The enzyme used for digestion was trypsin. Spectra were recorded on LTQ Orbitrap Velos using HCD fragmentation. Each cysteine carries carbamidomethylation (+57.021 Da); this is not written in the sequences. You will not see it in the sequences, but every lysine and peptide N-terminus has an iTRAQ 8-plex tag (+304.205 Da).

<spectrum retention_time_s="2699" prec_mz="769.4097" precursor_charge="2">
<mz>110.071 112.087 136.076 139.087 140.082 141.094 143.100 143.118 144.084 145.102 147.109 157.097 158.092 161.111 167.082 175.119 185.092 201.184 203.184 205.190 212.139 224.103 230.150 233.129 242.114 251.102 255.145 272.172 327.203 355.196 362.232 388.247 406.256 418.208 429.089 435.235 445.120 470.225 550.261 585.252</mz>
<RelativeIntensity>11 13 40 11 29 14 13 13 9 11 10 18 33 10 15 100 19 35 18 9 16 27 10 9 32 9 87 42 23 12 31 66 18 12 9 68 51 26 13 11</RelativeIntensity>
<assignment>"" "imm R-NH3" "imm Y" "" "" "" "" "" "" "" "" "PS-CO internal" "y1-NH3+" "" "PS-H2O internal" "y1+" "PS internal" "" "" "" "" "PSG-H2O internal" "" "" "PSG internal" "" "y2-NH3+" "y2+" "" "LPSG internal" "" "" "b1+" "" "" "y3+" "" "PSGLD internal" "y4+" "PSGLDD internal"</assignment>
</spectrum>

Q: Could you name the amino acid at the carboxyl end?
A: Arginine (R).

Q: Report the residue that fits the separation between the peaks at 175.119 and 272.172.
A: The two peaks differ by 97.053; this matches proline (P), residue mass 97.053.

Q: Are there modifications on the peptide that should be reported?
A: The answer is no.

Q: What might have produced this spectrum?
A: TLPSGLDDYPR (0.99)

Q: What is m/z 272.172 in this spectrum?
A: At m/z 272.172: y2+, corresponding to the last 2 residues (PR), charge 1+.

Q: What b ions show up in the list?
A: b1.

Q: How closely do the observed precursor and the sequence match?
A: Theoretical m/z = 769.4118, thus error = -2.7 ppm.